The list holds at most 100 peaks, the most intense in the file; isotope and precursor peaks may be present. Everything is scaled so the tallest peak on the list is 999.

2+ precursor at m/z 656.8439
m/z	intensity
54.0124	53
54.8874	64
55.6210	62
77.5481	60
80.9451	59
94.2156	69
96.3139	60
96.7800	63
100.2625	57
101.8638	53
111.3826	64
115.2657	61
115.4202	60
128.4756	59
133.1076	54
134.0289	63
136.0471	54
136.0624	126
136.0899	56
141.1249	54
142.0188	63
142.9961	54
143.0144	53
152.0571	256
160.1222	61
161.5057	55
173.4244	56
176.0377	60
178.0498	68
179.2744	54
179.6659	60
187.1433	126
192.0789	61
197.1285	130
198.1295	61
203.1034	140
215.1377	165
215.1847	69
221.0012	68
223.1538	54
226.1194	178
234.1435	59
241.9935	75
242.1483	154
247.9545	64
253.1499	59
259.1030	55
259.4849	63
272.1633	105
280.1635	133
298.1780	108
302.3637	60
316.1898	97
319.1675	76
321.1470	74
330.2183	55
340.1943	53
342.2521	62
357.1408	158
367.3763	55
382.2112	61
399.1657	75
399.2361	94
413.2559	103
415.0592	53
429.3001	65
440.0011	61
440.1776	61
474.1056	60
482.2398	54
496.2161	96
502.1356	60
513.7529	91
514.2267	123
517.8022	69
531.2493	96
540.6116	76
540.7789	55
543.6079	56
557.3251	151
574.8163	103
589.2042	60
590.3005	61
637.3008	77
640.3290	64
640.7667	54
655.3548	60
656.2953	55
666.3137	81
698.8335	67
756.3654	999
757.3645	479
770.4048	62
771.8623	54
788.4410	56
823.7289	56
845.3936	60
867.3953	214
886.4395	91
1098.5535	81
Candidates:
1) ITTLQPQPDGSR: 0.90
Mods: none
Bond coverage: 5 of 11
Protein: Uncharacterized protein (CHLRE_17g718650v5, A0A2K3CQ53)
Measured neutral mass: 1311.673 Da
Assigned peaks: 187.1433 a2; 197.1285 b2-H2O; 215.1377 b2; 298.1780 b3-H2O; 316.1898 b3; 319.1675 y3; 321.1470 y6-H2O²⁺; 357.1408 PDGS internal; 514.2267 y5-NH3; 531.2493 y5; 540.7789 y10-H2O²⁺; 557.3251 b5; 756.3654 y7; 757.3645 y7 isotope; 867.3953 y8-NH3; 1098.5535 y10

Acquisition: The specimen is from Chlamydomonas reinhardtii. The study examines how the green alga Chlamydomonas reinhardtii adapts to moderate salt stress, which raises neutral lipid content without slowing growth. Exponential-phase cultures were given 0.1 M NaCl or plain TAP medium for 24 hours, and the nuclear proteome was compared in three biological replicates per condition. Nuclei isolated and nuclear proteins extracted (CelLytic PN kit); DTT reduction, iodoacetamide alkylation, trypsin digestion, C18 STAGE-tip desalting; nanoLC (Acquity, BEH130 C18, 85 min gradient) with CaptiveSpray on a Q-TOF maXis 3G, LC-MS/MS. For digestion, trypsin was used. For these measurements the instrument was maXis.